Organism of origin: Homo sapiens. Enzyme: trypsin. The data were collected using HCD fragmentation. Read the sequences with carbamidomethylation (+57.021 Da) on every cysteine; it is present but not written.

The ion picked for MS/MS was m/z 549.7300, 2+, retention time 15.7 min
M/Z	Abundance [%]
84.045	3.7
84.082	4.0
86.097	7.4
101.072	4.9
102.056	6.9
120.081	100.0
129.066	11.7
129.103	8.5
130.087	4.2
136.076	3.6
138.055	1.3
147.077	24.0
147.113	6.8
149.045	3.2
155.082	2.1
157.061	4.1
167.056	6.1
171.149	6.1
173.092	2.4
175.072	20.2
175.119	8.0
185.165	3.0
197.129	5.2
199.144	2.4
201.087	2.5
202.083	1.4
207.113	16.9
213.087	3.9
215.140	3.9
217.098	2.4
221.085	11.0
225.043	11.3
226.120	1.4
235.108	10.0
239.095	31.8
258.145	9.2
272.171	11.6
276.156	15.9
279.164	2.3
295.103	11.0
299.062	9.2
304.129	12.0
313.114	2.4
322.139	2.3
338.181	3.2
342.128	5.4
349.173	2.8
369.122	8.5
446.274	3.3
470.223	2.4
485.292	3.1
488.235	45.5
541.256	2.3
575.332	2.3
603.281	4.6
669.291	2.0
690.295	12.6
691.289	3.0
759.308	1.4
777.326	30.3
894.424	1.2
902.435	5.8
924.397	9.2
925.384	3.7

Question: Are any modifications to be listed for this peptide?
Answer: No modification to report.

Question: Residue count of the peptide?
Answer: Residue count: 10.

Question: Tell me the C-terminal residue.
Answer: K, lysine.

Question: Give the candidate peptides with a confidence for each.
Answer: SSFSSDPDEK - 90%

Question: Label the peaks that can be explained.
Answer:
120.08 immonium F
488.24 y4
777.33 y7
147.08 a2
175.07 b2
207.11 internal SF-CO
276.16 y2
690.30 y6
304.13 b3-H2O
235.11 internal SF
258.15 y2-H2O
924.40 y8
129.10 y1-H2O
102.06 immonium E
147.11 y1
342.13 internal PDE
130.09 y1-NH3
157.06 b2-H2O
84.08 immonium K-NH3
213.09 internal DP
84.05 immonium E-H2O
217.10 internal SF-H2O
470.22 y4-H2O
322.14 b3

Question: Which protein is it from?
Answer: Proliferation marker protein Ki-67 (MKI67, P46013), residues 127 to 136.

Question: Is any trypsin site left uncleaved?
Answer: None were missed.

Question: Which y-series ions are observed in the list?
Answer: y1, y2, y4, y6, y7 and y8.

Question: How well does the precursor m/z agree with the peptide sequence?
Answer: With a calculated m/z of 549.7329, the error comes to -5.3 ppm.